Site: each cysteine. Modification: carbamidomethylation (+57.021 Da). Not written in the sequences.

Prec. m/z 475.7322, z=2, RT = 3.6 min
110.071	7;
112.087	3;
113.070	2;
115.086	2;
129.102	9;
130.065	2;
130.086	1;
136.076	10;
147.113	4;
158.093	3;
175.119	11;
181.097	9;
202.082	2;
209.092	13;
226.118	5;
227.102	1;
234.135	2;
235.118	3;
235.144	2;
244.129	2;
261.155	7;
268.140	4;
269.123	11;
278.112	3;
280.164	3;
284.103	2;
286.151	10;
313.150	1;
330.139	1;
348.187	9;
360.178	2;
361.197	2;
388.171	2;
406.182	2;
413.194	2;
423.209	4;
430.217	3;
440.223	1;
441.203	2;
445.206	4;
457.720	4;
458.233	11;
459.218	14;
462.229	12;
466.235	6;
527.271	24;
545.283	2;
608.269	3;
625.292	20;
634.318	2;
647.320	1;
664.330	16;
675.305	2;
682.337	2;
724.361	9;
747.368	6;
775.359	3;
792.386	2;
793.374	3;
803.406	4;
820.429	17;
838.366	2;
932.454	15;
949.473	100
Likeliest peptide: EPVYNSNK (secure)
Modified residues: none; Formula: C41H63N11O15; Calculated mass: 949.4505 Da; Intensity explained: 25%; Precursor neutral mass: 949.450 Da; Order not fixed by the main ion series: E1-P2
What each peak is:
* 129.10 = y1-H2O+
* 130.09 = y1-NH3+
* 136.08 = Imm-Y
* 147.11 = y1+
* 209.09 = b2-H2O+
* 227.10 = b2+
* 244.13 = y2-NH3+
* 261.16 = y2+
* 313.15 = y5++
* 348.19 = y3+
* 445.21 = y4-NH3+
* 462.23 = y4+
* 608.27 = y5-NH3+
* 625.29 = y5+
* 675.31 = internal PVYNSN
* 724.36 = y6+
* 803.41 = y7-H2O+

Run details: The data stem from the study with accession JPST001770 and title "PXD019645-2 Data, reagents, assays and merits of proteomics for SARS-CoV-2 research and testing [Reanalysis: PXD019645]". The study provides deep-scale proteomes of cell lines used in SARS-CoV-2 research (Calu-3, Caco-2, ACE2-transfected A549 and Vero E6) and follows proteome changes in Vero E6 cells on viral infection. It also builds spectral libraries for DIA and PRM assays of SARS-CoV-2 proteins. Digest: trypsin. The instrument in this experiment was Orbitrap Fusion Lumos.